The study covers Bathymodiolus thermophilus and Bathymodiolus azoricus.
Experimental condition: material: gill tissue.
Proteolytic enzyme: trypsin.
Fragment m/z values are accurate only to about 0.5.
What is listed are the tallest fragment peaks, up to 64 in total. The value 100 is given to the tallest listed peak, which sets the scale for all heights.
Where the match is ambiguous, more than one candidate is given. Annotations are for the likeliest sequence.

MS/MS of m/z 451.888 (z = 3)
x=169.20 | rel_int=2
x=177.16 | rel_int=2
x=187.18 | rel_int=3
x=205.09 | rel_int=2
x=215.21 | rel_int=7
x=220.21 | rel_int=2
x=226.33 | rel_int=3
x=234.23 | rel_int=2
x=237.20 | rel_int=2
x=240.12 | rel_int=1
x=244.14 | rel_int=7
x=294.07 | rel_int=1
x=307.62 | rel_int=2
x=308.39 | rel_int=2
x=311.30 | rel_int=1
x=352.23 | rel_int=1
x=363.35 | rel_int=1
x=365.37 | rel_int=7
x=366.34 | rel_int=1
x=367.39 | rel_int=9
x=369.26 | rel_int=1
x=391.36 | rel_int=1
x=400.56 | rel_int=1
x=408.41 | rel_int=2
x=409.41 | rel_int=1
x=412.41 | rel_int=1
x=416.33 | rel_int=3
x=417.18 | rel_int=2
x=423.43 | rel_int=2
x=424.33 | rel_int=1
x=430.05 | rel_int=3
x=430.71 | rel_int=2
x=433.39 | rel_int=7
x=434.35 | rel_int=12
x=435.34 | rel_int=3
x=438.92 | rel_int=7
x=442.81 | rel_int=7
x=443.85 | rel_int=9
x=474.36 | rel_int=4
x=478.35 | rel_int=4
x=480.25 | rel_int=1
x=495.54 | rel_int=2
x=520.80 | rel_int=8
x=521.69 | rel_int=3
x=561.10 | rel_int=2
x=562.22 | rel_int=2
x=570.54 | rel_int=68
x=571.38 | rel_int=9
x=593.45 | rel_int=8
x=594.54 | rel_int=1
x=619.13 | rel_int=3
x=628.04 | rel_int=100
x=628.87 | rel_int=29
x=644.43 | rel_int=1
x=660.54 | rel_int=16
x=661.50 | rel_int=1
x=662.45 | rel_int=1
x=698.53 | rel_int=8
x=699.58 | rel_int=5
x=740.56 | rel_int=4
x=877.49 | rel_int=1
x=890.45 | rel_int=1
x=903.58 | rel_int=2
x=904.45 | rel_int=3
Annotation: a2 at 187.18, b2 at 215.21, b4(2+) at 226.33, y3 at 365.37, y3 iso1 at 366.34, b4-H2O at 433.39, b4-NH3 at 434.35, b4-NH3 iso1 at 435.34, b7(2+) at 438.92, y4 at 478.35, y8(2+) at 520.80, y9(2+) at 570.54, y5 at 593.45, y5 iso1 at 594.54, y10(2+) at 628.04, y6 at 740.56, y7 at 903.58
Putative peptide: VDVHYFDLMSK, 99%
Modifications: none
Elemental formula: C62H92N14O18S
Share of listed intensity explained: 60%
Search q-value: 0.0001
Measured neutral mass: 1352.642 Da
Order taken from the database: M9-K11